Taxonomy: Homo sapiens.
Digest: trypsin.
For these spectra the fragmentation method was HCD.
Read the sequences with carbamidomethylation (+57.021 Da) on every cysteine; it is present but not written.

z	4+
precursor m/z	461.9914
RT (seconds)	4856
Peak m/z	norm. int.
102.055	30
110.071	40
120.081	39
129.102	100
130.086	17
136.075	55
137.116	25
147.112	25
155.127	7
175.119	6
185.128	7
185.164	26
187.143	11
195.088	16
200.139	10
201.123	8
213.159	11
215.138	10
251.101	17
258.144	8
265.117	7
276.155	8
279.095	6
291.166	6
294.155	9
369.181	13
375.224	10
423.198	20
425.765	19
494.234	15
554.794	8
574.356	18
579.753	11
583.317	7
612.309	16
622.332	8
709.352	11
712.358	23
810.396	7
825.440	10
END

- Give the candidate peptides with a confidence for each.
  1) HGVEAKN[Deamidated]YEEIAKVEK - 0.99

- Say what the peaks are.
  y1-H2O+ 129.102; imm Y 136.075; imm H 110.071; imm E 102.055; y1+ 147.112; b4+ 423.198; y5+ 574.356; y1-NH3+ 130.086; int N[Deamidated]Y-CO 251.101; y10++ 612.309; b2+ 195.088; b5+ 494.234; b7++ 369.181; b10++ 579.753; y3+ 375.224; int AK 200.139; b3+ 294.155; y9++ 554.794; y2+ 276.155; b6+ 622.332; y2-H2O+ 258.144; int IA 185.128; int N[Deamidated]Y 279.095

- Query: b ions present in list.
  b2, b3, b4, b5, b6, b7 and b10.

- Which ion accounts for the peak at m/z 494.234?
  It is b5+ at m/z 494.234: the first 5 residues (HGVEA), charge 1+.

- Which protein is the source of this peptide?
  Transmembrane emp24 domain-containing protein 10 (TMED10, P49755), residues 128 to 143.